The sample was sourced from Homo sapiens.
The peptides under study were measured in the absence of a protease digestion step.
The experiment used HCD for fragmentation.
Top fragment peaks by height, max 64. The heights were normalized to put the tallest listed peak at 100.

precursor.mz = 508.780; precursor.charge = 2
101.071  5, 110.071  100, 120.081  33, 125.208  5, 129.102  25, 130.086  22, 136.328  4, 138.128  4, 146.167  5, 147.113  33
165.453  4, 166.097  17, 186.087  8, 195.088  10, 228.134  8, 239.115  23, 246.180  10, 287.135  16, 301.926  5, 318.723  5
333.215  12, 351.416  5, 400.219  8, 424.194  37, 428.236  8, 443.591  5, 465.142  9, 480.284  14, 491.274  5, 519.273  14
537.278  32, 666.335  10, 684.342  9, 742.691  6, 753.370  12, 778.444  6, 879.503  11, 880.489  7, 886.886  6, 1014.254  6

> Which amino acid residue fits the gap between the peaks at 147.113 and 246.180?
A gap of 99.067 fits valine (V), residue mass 99.068.

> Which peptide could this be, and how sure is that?
1. HTANIFSVK (prob. 0.99)

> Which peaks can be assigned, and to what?
110.071  Imm-H
120.081  Imm-F
129.102  y1-H2O
130.086  y1-NH3
147.113  y1
186.087  int(AN)
228.134  int(NI)
239.115  b2
246.180  y2
287.135  int(TAN)
333.215  y3
400.219  int(TANI)
424.194  b4
480.284  y4
519.273  b5-H2O
537.278  b5
666.335  b6-H2O
684.342  b6
753.370  b7-H2O
778.444  y7
879.503  y8

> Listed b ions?
b2, b4, b5 and b6.

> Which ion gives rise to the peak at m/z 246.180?
The annotation at m/z 246.180 is y2, which stands for the last 2 residues (VK), charge 1+.

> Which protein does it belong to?
WD and tetratricopeptide repeats protein 1 (WDTC1, Q8N5D0), residues 89 to 97.

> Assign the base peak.
That peak, m/z 110.071, is Imm-H: the immonium ion of histidine.